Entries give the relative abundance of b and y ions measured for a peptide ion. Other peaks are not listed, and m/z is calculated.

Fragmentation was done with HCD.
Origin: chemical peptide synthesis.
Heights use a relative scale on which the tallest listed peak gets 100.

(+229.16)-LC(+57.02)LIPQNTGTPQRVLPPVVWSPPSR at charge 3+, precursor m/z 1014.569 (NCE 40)
175.119 (37.5) y1+;
343.254 (43.8) b1+;
359.204 (6.2) y3+;
365.188 (18.8) y6++;
456.257 (43.8) y4+;
464.256 (12.5) y8++;
503.285 (87.5) b2+;
543.289 (12.5) y5+;
561.309 (6.2) y10++;
616.369 (100.0) b3+;
729.453 (87.5) b4+;
828.436 (12.5) y7+;
857.991 (12.5) y15++;
954.564 (6.2) b6+;
961.048 (18.8) b15++;
1024.557 (12.5) y9+;
1121.610 (75.0) y10+;
1157.127 (62.5) y21++;
1213.669 (12.5) y22++;
1234.694 (18.8) y11+;
1270.211 (6.2) y23++;
1333.763 (12.5) y12+;
1350.226 (12.5) y24++

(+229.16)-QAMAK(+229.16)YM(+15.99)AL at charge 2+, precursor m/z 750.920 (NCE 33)
358.229 (100.0) b1+;
429.266 (60.0) b2+;
494.804 (64.5) b5++;
560.306 (37.8) b3+;
576.336 (86.7) b6++;
631.344 (31.1) b4+;
649.854 (97.8) b7++;
685.372 (66.7) b8++;
870.496 (11.1) y5+;
941.533 (13.3) y6+;
1072.573 (15.6) y7+;
1143.610 (22.2) y8+

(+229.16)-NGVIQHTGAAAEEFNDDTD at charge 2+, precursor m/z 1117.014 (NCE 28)
235.092 (9.6) y2+;
344.213 (28.9) b1+;
350.119 (3.8) y3+;
401.235 (13.5) b2+;
465.146 (3.8) y4+;
500.303 (78.9) b3+;
554.309 (40.4) b9++;
579.189 (21.2) y5+;
589.828 (51.9) b10++;
613.387 (82.7) b4+;
625.346 (40.4) b11++;
689.867 (53.9) b12++;
726.258 (28.9) y6+;
741.446 (100.0) b5+;
754.389 (78.9) b13++;
827.923 (30.8) b14++;
855.300 (9.6) y7+;
878.505 (82.7) b6+;
884.944 (21.2) b15++;
942.458 (28.9) b16++;
979.552 (50.0) b7+;
984.343 (11.5) y8+;
999.971 (26.9) b17++;
1036.574 (17.3) b8+;
1050.495 (5.8) b18++;
1055.380 (11.5) y9+;
1107.611 (42.3) b9+;
1126.417 (5.8) y10+;
1178.648 (44.2) b10+;
1249.685 (26.9) b11+;
1254.476 (7.7) y12+;
1355.523 (5.8) y13+;
1378.728 (21.2) b12+;
1492.582 (9.6) y14+;
1507.770 (11.5) b13+

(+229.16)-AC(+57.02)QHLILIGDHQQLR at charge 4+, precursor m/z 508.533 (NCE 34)
175.119 (15.0) y1+;
288.203 (7.0) y2+;
301.207 (4.0) b1+;
341.193 (20.0) y5++;
363.681 (100.0) b4++;
398.707 (4.0) y6++;
416.262 (22.0) y3+;
420.223 (55.0) b5++;
427.217 (16.0) y7++;
461.238 (13.0) b2+;
476.765 (35.0) b6++;
481.612 (5.0) y12+++;
483.759 (27.0) y8++;
496.605 (3.0) b11+++;
533.307 (18.0) b7++;
539.291 (3.0) b12+++;
540.301 (21.0) y9++;
544.320 (35.0) y4+;
589.297 (39.0) b3+;
589.849 (2.0) b8++;
596.844 (16.0) y10++;
653.385 (5.0) y11++;
675.874 (6.0) b10++;
681.379 (11.0) y5+;
721.915 (1.0) y12++;
726.355 (11.0) b4+;
744.403 (1.0) b11++;
796.406 (3.0) y6+;
839.440 (2.0) b5+;
853.427 (16.0) y7+;
952.524 (1.0) b6+;
966.512 (8.0) y8+;
1079.596 (3.0) y9+

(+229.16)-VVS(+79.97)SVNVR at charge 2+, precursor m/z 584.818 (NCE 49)
175.119 (100.0) y1+;
274.187 (14.0) y2+;
329.239 (56.0) b1+;
388.230 (8.0) y3+;
428.307 (20.0) b2+;
487.299 (6.0) y4+;
574.331 (8.0) y5+

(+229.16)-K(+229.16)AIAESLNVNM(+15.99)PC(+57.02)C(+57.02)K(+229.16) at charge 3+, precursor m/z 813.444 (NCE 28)
329.736 (2.2) b2++;
348.672 (2.2) y3++;
376.276 (10.0) y1+;
386.278 (5.6) b3++;
397.199 (36.7) y4++;
421.797 (4.4) b4++;
470.716 (8.9) y5++;
486.318 (13.3) b5++;
527.738 (6.7) y6++;
529.834 (24.4) b6++;
536.306 (12.2) y2+;
577.272 (3.3) y7++;
586.376 (31.1) b7++;
634.293 (1.1) y8++;
643.398 (90.0) b8++;
658.465 (2.2) b2+;
692.932 (54.4) b9++;
696.337 (7.8) y3+;
749.953 (63.3) b10++;
771.549 (3.3) b3+;
793.390 (100.0) y4+;
823.471 (42.2) b11++;
842.586 (2.2) b4+;
940.425 (6.7) y5+;
971.629 (3.3) b5+;
1054.468 (11.1) y6+;
1058.661 (3.3) b6+;
1153.536 (1.1) y7+;
1171.745 (4.4) b7+;
1267.579 (2.2) y8+;
1285.788 (6.7) b8+;
1384.856 (3.3) b9+;
1498.899 (2.2) b10+

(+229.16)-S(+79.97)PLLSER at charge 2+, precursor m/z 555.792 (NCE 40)
175.119 (72.0) y1+;
304.162 (7.0) y2+;
391.194 (17.0) y3+;
397.169 (47.0) b1+;
504.278 (17.0) y4+;
607.305 (15.0) b3+;
617.362 (7.0) y5+;
714.414 (100.0) y6+;
720.389 (9.0) b4+;
807.422 (2.0) b5+;
936.464 (2.0) b6+

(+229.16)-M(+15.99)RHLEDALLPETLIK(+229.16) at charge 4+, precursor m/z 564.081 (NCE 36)
245.184 (3.0) y2++;
376.276 (89.0) y1+;
465.297 (2.0) y6++;
489.360 (100.0) y2+;
514.263 (26.0) b6++;
549.782 (37.0) b7++;
602.444 (20.0) y3+;
606.324 (84.0) b8++;
662.866 (84.0) b9++;
703.492 (17.0) y4+;
711.392 (2.0) b10++;
775.914 (17.0) b11++;
826.437 (6.0) b12++;
832.534 (4.0) y5+;
929.587 (3.0) y6+;
1027.519 (2.0) b6+;
1098.556 (2.0) b7+;
1211.640 (5.0) b8+;
1324.724 (10.0) b9+

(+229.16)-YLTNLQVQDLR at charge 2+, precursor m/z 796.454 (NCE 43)
175.119 (29.0) y1+;
288.203 (100.0) y2+;
393.234 (34.0) b1+;
403.230 (3.0) y3+;
506.318 (18.0) b2+;
531.289 (2.0) y4+;
607.365 (12.0) b3+;
630.357 (3.0) y5+;
721.408 (28.0) b4+;
758.416 (2.0) y6+;
834.492 (13.0) b5+;
871.500 (2.0) y7+;
962.551 (9.0) b6+;
985.543 (3.0) y8+;
1061.619 (1.0) b7+;
1086.590 (4.0) y9+;
1199.674 (4.0) y10+;
1304.705 (2.0) b9+

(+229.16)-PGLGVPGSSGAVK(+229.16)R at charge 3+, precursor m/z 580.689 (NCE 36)
175.119 (28.0) y1+;
266.692 (2.0) y2++;
316.226 (2.0) y3++;
327.223 (1.0) b1+;
351.745 (2.0) y4++;
380.256 (4.0) y5++;
384.244 (14.0) b2+;
423.772 (5.0) y6++;
467.288 (6.0) y7++;
495.798 (1.0) y8++;
497.328 (16.0) b3+;
532.377 (2.0) y2+;
544.325 (79.0) y9++;
554.350 (55.0) b4+;
593.859 (7.0) y10++;
622.370 (26.0) y11++;
631.445 (2.0) y3+;
653.418 (70.0) b5+;
678.912 (10.0) y12++;
707.422 (10.0) y13++;
759.504 (5.0) y5+;
783.474 (28.0) b13++;
807.493 (7.0) b7+;
846.536 (5.0) y6+;
894.525 (3.0) b8+;
933.568 (6.0) y7+;
981.557 (2.0) b9+;
990.589 (8.0) y8+;
1038.578 (2.0) b10+;
1087.642 (100.0) y9+;
1109.615 (4.0) b11+;
1186.711 (4.0) y10+;
1208.684 (2.0) b12+;
1243.732 (12.0) y11+;
1356.816 (3.0) y12+;
1413.838 (5.0) y13+

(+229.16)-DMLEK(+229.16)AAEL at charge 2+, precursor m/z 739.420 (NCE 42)
132.102 (2.0) y1+;
345.197 (100.0) b1+;
476.238 (75.0) b2+;
538.315 (46.0) b5++;
573.833 (44.0) b6++;
589.322 (53.0) b3+;
609.352 (34.0) b7++;
673.873 (21.0) b8++;
718.364 (72.0) b4+;
760.477 (23.0) y5+;
889.519 (16.0) y6+;
1002.603 (11.0) y7+;
1133.644 (7.0) y8+

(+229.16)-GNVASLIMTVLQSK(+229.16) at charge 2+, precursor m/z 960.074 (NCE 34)
376.276 (100.0) y1+;
401.235 (25.0) b2+;
463.308 (43.0) y2+;
500.303 (30.0) b3+;
571.340 (42.0) b4+;
591.366 (32.0) y3+;
658.372 (31.0) b5+;
704.450 (38.0) y4+;
771.456 (47.0) b6+;
803.519 (17.0) y5+;
884.540 (44.0) b7+;
904.567 (75.0) y6+;
1015.581 (19.0) b8+;
1035.607 (31.0) y7+;
1116.628 (16.0) b9+;
1148.691 (21.0) y8+;
1215.697 (7.0) b10+;
1328.781 (9.0) b11+;
1348.807 (9.0) y10+;
1419.844 (8.0) y11+